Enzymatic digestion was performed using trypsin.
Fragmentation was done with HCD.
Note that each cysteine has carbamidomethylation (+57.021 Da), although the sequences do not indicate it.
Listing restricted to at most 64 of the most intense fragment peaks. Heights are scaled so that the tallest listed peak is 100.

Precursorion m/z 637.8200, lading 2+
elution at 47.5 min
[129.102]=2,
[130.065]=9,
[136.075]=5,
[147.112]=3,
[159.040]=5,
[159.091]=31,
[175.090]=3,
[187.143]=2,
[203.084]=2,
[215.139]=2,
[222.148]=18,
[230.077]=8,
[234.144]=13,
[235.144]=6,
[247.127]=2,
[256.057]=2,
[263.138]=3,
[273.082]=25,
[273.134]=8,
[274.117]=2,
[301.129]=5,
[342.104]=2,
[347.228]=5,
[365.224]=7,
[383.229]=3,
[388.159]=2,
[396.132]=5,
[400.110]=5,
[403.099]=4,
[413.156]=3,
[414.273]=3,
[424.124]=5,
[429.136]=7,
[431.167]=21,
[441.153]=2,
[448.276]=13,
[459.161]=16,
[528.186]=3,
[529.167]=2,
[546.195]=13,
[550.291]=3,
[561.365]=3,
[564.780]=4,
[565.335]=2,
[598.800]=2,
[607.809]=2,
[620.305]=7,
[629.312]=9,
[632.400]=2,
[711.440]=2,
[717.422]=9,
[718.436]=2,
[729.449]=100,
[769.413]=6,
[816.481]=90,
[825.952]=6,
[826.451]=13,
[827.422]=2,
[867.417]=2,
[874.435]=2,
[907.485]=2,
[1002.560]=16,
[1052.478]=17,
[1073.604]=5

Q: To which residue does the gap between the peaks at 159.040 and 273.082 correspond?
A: Peak-to-peak difference 114.042; matches asparagine (N), residue mass 114.043.

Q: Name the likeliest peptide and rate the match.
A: (+43.01)-DNWSPALTISK
Match probability: 99%

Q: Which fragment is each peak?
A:
y1-H2O	129.102
y1	147.112
b1	159.040
immonium W	159.091
internal LT-CO	187.143
internal LT	215.139
y2	234.144
b2-NH3	256.057
b2	273.082
internal NW-CO	273.134
internal WS	274.117
internal NW	301.129
y3	347.228
y7²⁺	365.224
internal PALT	383.229
internal NWS	388.159
a3	431.167
b3-H2O	441.153
y4	448.276
b3	459.161
b4-H2O	528.186
b4-NH3	529.167
b4	546.195
y10-NH3²⁺	550.291
y5	561.365
p-NH3²⁺	629.312
y6	632.400
y7-H2O	711.440
y7	729.449
y8	816.481
y9	1002.560

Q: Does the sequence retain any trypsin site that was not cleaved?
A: Zero missed sites.

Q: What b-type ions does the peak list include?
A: b1, b2, b3 and b4.

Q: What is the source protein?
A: Ubiquitin-conjugating enzyme E2 E1 (UBE2E1, P51965), residues 137 to 147 (shared; other genes: 2).